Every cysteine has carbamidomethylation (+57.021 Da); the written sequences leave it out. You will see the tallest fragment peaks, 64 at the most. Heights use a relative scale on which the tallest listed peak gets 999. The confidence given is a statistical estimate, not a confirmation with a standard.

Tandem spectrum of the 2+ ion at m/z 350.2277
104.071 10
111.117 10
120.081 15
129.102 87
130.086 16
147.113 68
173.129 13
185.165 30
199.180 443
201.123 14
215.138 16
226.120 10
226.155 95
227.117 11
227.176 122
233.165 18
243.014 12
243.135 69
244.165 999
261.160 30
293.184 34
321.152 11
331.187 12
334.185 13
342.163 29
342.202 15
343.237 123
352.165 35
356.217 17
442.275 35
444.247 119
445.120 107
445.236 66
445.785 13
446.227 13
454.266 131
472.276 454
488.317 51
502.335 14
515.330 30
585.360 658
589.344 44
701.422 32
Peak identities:
* 129.102 = y1-H2O
* 130.086 = y1-NH3
* 147.113 = y1
* 226.155 = y2-H2O
* 244.165 = y2
Top hit: KGKAAPK (moderate)

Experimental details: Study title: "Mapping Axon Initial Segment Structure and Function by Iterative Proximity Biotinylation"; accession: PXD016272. Source species: Rattus norvegicus. Biotin-treated DIV14 neurons expressing BirA* fusions; streptavidin bead capture, on-bead reduction, alkylation and trypsin digestion, C18 ZipTip cleanup; nanoLC on 15-cm EasySpray C18, 90-min gradient, Q Exactive Plus data-dependent top-10 HCD, spectral counting. Sample conditions: strain: Sprague-Dawley; material: primary hippocampal neurons; extract: streptavidin pull-down of biotinylated proteins. Protein digestion was performed with trypsin. Frag. method: HCD.